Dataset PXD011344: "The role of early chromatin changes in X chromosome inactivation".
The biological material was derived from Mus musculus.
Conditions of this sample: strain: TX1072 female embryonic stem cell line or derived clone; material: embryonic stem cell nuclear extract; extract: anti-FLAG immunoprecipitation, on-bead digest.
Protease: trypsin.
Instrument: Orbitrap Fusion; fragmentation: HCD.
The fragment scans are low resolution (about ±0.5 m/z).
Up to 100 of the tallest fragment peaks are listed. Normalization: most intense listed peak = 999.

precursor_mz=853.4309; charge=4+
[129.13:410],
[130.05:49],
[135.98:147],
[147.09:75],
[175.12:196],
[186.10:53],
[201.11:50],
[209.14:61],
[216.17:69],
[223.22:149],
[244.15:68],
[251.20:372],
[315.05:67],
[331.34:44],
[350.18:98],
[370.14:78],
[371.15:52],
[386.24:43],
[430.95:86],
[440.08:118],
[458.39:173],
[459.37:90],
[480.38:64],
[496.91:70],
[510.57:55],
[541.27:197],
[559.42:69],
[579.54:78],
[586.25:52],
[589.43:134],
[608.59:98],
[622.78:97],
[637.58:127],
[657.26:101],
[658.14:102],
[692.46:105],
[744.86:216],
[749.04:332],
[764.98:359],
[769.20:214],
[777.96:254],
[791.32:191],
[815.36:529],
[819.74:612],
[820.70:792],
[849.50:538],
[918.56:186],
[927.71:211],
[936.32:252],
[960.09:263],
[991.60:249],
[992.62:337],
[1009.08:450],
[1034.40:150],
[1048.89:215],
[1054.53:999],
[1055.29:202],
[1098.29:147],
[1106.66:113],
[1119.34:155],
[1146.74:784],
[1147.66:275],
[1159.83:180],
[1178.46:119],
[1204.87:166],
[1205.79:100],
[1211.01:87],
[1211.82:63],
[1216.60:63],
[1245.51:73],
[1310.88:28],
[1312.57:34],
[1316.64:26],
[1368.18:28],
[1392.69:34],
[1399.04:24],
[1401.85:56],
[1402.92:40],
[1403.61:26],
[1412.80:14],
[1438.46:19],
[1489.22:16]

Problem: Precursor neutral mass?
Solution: From (m/z − 1.00728) × 4 we get 3409.694 Da.

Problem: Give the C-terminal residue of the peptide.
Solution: R, arginine.

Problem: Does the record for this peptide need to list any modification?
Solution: None to report.

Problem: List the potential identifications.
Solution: HLHAFANSLKPDQASPSAHSHATSPLEEFKR
Estimated confidence: confident

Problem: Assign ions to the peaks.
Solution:
y1+	175.12
a2+	223.22
b2+	251.20
b3-H2O+	370.14
b8++	440.08
y4+	579.54
y10++	589.43
y11++	658.14
y21+++	764.98
b22+++	769.20
b7+	791.32
y7+	918.56
b9+	991.60
y29+++	1054.53
y20++	1098.29
y9+	1106.66
y21++	1146.74
y22++	1211.01
b11+	1216.60
y24++	1310.88
y25++	1368.18
y12+	1401.85
y12+ 13C	1402.92
y26++	1403.61

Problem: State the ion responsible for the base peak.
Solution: m/z: 1054.53 | Ion: y29+++ | Description: the last 29 residues (HAFANSLKPDQASPSAHSHATSPLEEFKR), charge 3+

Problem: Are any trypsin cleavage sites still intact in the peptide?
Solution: 1: after K30.

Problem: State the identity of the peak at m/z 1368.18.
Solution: m/z 1368.18 is identified as y25++, representing the last 25 residues (NSLKPDQASPSAHSHATSPLEEFKR), charge 2+.

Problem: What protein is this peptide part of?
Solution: Sphingomyelin phosphodiesterase 4 (Smpd4, Q6ZPR5), residues 335 to 365.